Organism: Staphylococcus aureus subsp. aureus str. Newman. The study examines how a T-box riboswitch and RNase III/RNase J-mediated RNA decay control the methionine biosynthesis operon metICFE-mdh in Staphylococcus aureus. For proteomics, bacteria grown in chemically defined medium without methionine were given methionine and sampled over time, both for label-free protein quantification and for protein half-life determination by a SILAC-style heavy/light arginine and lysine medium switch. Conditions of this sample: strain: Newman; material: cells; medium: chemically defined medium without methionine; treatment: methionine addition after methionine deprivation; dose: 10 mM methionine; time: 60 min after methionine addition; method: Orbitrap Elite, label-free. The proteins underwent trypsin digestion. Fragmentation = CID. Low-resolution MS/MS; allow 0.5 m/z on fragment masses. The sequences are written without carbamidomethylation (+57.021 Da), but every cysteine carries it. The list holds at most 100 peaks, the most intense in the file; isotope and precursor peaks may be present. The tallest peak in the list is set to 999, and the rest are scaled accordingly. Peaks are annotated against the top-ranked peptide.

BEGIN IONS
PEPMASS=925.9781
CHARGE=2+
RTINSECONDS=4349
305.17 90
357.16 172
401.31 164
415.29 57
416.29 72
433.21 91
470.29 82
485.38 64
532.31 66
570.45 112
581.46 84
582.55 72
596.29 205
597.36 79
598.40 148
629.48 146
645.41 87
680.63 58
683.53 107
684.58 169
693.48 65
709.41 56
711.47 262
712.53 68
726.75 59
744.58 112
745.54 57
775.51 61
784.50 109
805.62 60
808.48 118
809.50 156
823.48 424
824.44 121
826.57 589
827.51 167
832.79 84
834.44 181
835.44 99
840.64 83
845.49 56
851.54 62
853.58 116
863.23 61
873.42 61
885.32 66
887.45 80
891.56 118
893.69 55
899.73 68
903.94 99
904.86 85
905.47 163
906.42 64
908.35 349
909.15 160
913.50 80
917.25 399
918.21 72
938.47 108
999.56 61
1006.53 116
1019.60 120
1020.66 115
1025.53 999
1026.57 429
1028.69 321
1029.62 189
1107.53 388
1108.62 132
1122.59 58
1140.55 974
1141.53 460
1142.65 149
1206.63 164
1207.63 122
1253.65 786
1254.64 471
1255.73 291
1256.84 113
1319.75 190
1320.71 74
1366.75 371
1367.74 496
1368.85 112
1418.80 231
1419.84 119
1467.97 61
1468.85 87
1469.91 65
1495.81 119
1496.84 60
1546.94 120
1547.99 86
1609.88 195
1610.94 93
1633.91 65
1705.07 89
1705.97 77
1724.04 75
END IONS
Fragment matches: y3 = 305.17 | y4 = 433.21 | y5 = 596.29 | y6 = 709.41 | y7 = 823.48 | y8 = 938.47 | y9 = 1025.53 | y10 = 1140.55 | y11 = 1253.65 | y12 = 1366.75 | y13 = 1495.81 | y14 = 1609.88 | b4 = 485.38 | b5 = 598.40 | b6 = 711.47 | b7 = 826.57 | b8 = 913.50 | b9 = 1028.69 | b10 = 1142.65 | b11 = 1255.73 | b12 = 1418.80 | b13 = 1546.94 | b14 = 1633.91 | y4-H2O = 415.29 | y4-NH3 = 416.29 | y10-H2O = 1122.59 | b5-NH3 = 581.46 | b6-H2O = 693.48 | b7-H2O = 808.48 | b7-NH3 = 809.50 | a5 = 570.45 | a6 = 683.53 | prec-H2O++ = 917.25 | y5 isotope = 597.36 | b6 isotope = 712.53 | y7 isotope = 824.44 | b7 isotope = 827.51 | y9 isotope = 1026.57 | b9 isotope = 1029.62 | y10 isotope = 1141.53 | y11 isotope = 1254.64 | b11 isotope = 1256.84 | b12 isotope = 1419.84 | y13 isotope = 1496.84 | b13 isotope = 1547.99 | y14 isotope = 1610.94
Putative peptide: KINELLDSDNLYQSAK
Confidence: firm, 99%
Close rivals: n/a
PTMs: none
Calculated monoisotopic mass: 1849.9422 Da
Explained intensity: 63%
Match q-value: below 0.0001